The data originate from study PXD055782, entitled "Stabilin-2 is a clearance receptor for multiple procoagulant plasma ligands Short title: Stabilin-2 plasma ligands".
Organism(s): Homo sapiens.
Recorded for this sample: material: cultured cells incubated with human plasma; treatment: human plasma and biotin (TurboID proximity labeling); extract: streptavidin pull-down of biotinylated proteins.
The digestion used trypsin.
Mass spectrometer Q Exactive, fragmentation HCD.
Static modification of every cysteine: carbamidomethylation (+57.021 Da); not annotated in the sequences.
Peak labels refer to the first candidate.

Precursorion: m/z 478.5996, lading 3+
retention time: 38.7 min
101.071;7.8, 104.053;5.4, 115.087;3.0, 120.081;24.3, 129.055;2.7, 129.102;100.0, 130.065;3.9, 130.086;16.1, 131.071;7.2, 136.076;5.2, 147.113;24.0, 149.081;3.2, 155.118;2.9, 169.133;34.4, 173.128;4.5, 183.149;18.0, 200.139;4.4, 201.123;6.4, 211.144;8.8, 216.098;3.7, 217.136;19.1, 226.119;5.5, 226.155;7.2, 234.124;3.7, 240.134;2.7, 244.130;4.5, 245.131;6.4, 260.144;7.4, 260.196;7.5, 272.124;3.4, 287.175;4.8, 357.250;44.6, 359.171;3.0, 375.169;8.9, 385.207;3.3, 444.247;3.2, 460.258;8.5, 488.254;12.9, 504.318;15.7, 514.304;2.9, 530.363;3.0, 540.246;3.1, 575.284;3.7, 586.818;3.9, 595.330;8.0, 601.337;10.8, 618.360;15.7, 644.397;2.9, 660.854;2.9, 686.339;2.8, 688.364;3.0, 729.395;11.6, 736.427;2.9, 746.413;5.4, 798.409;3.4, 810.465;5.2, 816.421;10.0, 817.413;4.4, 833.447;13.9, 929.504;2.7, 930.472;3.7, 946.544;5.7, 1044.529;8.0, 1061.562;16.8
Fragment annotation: y1 at 147.113, y2 at 260.196, y3 at 357.250, y4 at 504.318, y5 at 618.360, y6 at 746.413, y7 at 833.447, y8 at 946.544, y9 at 1061.562, y10^2 at 595.330, y11^2 at 660.854, b2 at 245.131, b4 at 488.254, b5 at 601.337, b6 at 688.364, b7 at 816.421, b8 at 930.472, y1-H2O at 129.102, y1-NH3 at 130.086, y6-NH3 at 729.395, y8-NH3 at 929.504, y9-NH3 at 1044.529, y10-NH3^2 at 586.818, b7-H2O at 798.409, a2 at 217.136, a4 at 460.258, internal-IS-CO at 173.128, internal-PI-CO at 183.149, internal-IS at 201.123, internal-PI at 211.144, internal-SQ at 216.098, internal-KD at 244.130, internal-MK at 260.144, internal-NFP at 359.171, internal-MKD at 375.169, internal-KDIS at 444.247, immonium Q at 101.071, immonium M at 104.053, immonium F at 120.081
Candidate: LMKDISQNFPIK
Certainty: firm, 99%
PTMs: none
Chemical formula: C65H108N16O18S
Calculated monoisotopic mass: 1432.7748 Da
Error: +1.5 ppm
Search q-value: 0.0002
Protein's organism: Homo sapiens